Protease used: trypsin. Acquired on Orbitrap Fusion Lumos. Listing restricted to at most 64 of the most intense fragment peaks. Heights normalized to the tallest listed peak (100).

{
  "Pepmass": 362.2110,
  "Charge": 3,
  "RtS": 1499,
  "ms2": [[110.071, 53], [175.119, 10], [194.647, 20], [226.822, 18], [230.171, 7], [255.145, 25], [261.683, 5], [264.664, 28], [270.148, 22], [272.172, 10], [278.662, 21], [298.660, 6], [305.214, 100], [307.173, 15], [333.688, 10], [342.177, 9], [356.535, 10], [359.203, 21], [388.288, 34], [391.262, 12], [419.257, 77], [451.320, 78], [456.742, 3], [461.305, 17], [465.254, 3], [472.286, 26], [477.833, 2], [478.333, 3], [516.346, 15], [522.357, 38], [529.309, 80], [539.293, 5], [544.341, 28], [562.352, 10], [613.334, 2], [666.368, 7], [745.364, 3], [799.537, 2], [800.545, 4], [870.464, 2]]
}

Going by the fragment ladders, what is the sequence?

The neutral mass of the precursor (m/z 362.2110, 3+) is 1083.611 Da.

y ions in order from the C-terminus, measured from water plus a proton (19.018):
y1 175.119: +156.101 = R
y2 272.172: +97.053 = P
y3 359.203: +87.031 = S
y4 472.286: +113.083 = L/I
y5 529.309: +57.023 = G
y6 666.368: +137.059 = H
From the final y ion to the full peptide (MH+): 418.25 = N with the terminal +304.21

The b-ion series, read from the N-terminus, with a start of 1.007 (one proton):
b1 419.257: +418.250 = N with the terminal +304.21
b3 613.334: +194.077 = a gap that may be G + H (this step gives no order)

The peptide matched here is (+304.21)-NHGLSPR; its mass is calculated as 1083.611 Da. The ladders do not distinguish L from I.

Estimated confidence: 0.99
Ion assignments: imm(H) 110.071, y1 175.119, y2-NH3 255.145, b2-NH3++ 270.148, y2 272.172, b2++ 278.662, b3-NH3++ 298.660, intact tag 305.214, b3++ 307.173, y6++ 333.688, y3-NH3 342.177, p-NH3+++ 356.535, y3 359.203, a1 391.262, b1 419.257, y4 472.286, y5 529.309, b2-NH3 539.293, b3 613.334, y6 666.368